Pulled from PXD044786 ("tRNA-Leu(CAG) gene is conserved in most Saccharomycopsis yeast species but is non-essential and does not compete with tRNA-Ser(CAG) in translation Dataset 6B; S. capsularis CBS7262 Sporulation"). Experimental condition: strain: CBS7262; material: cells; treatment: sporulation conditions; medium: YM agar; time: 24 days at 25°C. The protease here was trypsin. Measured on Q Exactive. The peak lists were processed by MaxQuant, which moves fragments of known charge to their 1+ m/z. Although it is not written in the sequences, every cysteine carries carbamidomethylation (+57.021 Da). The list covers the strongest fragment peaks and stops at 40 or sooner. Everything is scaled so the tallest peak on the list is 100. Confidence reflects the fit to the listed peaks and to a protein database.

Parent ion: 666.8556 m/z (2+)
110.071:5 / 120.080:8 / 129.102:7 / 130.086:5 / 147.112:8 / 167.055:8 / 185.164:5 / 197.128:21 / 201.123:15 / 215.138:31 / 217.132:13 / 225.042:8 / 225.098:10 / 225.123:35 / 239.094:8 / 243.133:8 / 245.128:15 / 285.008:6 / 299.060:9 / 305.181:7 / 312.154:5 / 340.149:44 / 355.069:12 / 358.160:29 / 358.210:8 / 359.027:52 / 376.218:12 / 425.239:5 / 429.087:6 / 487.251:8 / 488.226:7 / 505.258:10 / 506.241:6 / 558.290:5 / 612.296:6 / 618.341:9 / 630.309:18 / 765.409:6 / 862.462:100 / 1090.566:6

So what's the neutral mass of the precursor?
1331.697 Da, from (m/z − 1.00728) × 2.

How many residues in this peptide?
12 residues long.

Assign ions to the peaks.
{"862.462": "y8", "340.149": "b3-18", "225.123": "b2-18", "215.138": "a2", "358.160": "b3", "245.128": "int. PF", "201.123": "y2-17", "217.132": "int. PF-28", "376.218": "y4", "505.258": "y5", "618.341": "y6", "120.080": "Imm-F", "358.210": "y4-18", "147.112": "y1", "243.133": "b2", "487.251": "y5-18", "129.102": "y1-18", "488.226": "y5-17", "305.181": "y3", "765.409": "y7", "1090.566": "y10", "558.290": "int. PFIEA", "130.086": "y1-17"}

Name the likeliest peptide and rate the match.
ELN[Deamidated]IPFIEASAK
Posterior probability: 99%
Competing matches: none

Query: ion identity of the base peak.
Ion: y8. m/z: 862.462. Corresponds to the last 8 residues (PFIEASAK), charge 1+.

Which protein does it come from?
Ras-related protein SEC4 (DASC09_018550, A0AAV5QJ68, Saccharomycopsis crataegensis), residues 148 to 159.

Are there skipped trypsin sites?
No site was missed.

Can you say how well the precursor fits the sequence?
m/z (calc) = 666.8559; error = -0.5 ppm.